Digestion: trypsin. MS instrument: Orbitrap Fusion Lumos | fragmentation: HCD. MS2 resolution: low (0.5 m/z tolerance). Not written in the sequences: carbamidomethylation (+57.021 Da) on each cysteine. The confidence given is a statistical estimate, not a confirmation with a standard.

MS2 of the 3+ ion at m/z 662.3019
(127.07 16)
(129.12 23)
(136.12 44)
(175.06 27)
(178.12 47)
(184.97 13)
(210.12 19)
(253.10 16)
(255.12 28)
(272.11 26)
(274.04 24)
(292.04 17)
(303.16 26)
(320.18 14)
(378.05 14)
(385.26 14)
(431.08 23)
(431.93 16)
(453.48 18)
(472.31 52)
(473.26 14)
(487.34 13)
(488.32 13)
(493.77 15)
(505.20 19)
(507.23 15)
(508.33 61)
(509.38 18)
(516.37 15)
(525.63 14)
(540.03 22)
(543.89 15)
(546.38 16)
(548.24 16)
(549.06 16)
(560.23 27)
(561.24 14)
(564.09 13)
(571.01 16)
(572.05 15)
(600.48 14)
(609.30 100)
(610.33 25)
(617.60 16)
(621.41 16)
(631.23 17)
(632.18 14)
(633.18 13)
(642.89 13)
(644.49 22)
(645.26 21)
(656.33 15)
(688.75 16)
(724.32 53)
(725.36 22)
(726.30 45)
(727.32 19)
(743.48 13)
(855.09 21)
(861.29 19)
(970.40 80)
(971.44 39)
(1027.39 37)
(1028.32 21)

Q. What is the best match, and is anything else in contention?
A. YRYQDEDGPHDHSLPR
Probability: 99%

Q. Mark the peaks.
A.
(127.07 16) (n/a)
(129.12 23) (n/a)
(136.12 44) (immonium Y)
(175.06 27) (y_1)
(178.12 47) (n/a)
(184.97 13) (n/a)
(210.12 19) (n/a)
(253.10 16) (n/a)
(255.12 28) (y_2-NH3)
(272.11 26) (y_2)
(274.04 24) (n/a)
(292.04 17) (a_2)
(303.16 26) (n/a)
(320.18 14) (b_2)
(378.05 14) (n/a)
(385.26 14) (y_3)
(431.08 23) (n/a)
(431.93 16) (n/a)
(453.48 18) (n/a)
(472.31 52) (y_4)
(473.26 14) (y_4 isotope)
(487.34 13) (n/a)
(488.32 13) (n/a)
(493.77 15) (n/a)
(505.20 19) (b_8-H2O++ or b_12+++)
(507.23 15) (n/a)
(508.33 61) (y_9++)
(509.38 18) (n/a)
(516.37 15) (n/a)
(525.63 14) (n/a)
(540.03 22) (n/a)
(543.89 15) (n/a)
(546.38 16) (n/a)
(548.24 16) (n/a)
(549.06 16) (n/a)
(560.23 27) (n/a)
(561.24 14) (n/a)
(564.09 13) (n/a)
(571.01 16) (n/a)
(572.05 15) (n/a)
(600.48 14) (n/a)
(609.30 100) (y_5)
(610.33 25) (y_5 isotope)
(617.60 16) (n/a)
(621.41 16) (n/a)
(631.23 17) (b_10++)
(632.18 14) (n/a)
(633.18 13) (n/a)
(642.89 13) (n/a)
(644.49 22) (n/a)
(645.26 21) (n/a)
(656.33 15) (parent-H2O+++)
(688.75 16) (b_11++)
(724.32 53) (y_6)
(725.36 22) (y_6 isotope)
(726.30 45) (b_5)
(727.32 19) (b_5 isotope)
(743.48 13) (n/a)
(855.09 21) (n/a)
(861.29 19) (y_7)
(970.40 80) (b_7)
(971.44 39) (b_7 isotope)
(1027.39 37) (b_8)
(1028.32 21) (b_8 isotope)

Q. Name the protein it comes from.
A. Disks large homolog 2 (Dlg2, Q63622), residues 16 to 31.